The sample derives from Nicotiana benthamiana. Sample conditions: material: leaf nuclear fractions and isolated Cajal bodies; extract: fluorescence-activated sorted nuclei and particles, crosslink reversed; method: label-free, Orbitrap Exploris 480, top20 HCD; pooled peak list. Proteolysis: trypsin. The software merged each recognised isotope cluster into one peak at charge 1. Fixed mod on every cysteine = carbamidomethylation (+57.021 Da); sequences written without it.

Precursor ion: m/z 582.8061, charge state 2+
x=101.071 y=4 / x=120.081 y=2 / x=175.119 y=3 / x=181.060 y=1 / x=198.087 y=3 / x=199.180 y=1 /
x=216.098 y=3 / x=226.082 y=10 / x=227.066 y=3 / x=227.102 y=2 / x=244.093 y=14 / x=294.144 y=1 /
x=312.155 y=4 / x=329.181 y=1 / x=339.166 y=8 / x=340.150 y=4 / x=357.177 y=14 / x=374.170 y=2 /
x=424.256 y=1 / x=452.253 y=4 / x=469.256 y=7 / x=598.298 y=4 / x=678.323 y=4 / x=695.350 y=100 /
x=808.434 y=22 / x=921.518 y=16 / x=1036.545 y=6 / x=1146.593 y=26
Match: QDILPEFFR - near certain, 99%
Chemical formula: C55H81N13O15 | Theoretical neutral mass: 1163.5975 Da | Matched intensity: 86% | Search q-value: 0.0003
Labelled peaks:
y1 175.119
y3 469.256
y4 598.298
y5 695.350
y6 808.434
y7 921.518
y8 1036.545
b2 244.093
b3 357.177
y5-NH3 678.323
b2-H2O 226.082
b2-NH3 227.066
b3-H2O 339.166
b3-NH3 340.150
b4-H2O 452.253
a1 101.071
a2 216.098
a3 329.181
PE internal 227.102
PEF internal 374.170
imm(F) 120.081